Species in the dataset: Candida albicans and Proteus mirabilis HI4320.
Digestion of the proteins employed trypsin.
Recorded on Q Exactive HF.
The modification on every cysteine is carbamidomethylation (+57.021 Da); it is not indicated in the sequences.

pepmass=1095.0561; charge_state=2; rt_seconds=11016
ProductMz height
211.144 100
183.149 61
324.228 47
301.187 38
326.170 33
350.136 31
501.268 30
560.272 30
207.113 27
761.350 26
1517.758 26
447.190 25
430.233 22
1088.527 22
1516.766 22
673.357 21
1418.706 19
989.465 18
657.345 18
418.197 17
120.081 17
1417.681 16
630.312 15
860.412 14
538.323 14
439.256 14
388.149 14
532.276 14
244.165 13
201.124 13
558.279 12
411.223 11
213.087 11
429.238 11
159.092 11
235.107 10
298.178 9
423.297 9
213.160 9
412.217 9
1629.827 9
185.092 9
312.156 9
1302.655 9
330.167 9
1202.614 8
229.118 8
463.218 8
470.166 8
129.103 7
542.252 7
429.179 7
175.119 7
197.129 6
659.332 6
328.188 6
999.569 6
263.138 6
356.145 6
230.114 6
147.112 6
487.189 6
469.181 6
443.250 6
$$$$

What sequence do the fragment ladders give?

The 2+ precursor ion, m/z 1095.0561, has neutral mass 2188.098 Da.

y-ion series, C-terminus onward, starting at 19.018 (water plus a proton):
y1 147.112: +128.094 = K
y2 244.165: +97.053 = P
y3 301.187: +57.022 = G
y4 430.233: +129.046 = E
y5 501.268: +71.035 = A
y6 630.312: +129.044 = E
y7 761.350: +131.038 = M
y8 860.412: +99.062 = V
y9 989.465: +129.053 = E
y10 1088.527: +99.062 = V
y12 1302.655: +214.128 = tentatively L/I + T, order unknown
y13 1417.681: +115.026 = D
y14 1516.766: +99.085 = V
Remainder from the last y ion to MH+: 672.34 = a stretch that the mass alone does not identify

From the N-terminus, the b series, with one proton (1.007) as its origin:
b2 235.107: +234.100 = tentatively A + Y, or F + S, or H + P, order unknown
b3 350.136: +115.029 = D
b4 447.190: +97.054 = P
b5 560.272: +113.082 = L/I
b6 673.357: +113.085 = L/I

Putting the steps together: [234.100 Da]DPLLVD[214.128 Da]VEVMEAEGPK. This is not a full sequence. Leu and Ile weigh the same, so both are written L.

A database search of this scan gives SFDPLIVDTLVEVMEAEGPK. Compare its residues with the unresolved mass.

Gap 234.100 -> SF (234.100)
Gap 214.128 -> TL (214.132)
Whole peptide: calculated 2188.097 Da, measured 2188.098.

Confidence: 0.99
Fragment assignments:
  120.081 immonium F
  129.103 y1-18
  147.112 y1
  183.149 int PL-28
  185.092 int DP-28
  201.124 int VE-28
  207.113 a2
  211.144 int PL
  213.087 int DP
  213.160 int IV
  229.118 int VE
  235.107 b2
  244.165 y2
  301.187 y3
  312.156 int DTL-18
  324.228 int PLI
  326.170 int DPL
  328.188 int IVD
  330.167 int DTL
  350.136 b3
  412.217 y4-18
  423.297 int PLIV
  429.179 b4-18
  429.238 int IVDT
  430.233 y4
  439.256 int DPLI
  443.250 int TLVE
  447.190 b4
  501.268 y5
  532.276 a5
  538.323 int PLIVD
  542.252 b5-18
  560.272 b5
  630.312 y6
  673.357 b6
  761.350 y7
  860.412 y8
  989.465 y9
  1088.527 y10
  1302.655 y12
  1417.681 y13
  1516.766 y14
  1517.758 y14+i
  1629.827 y15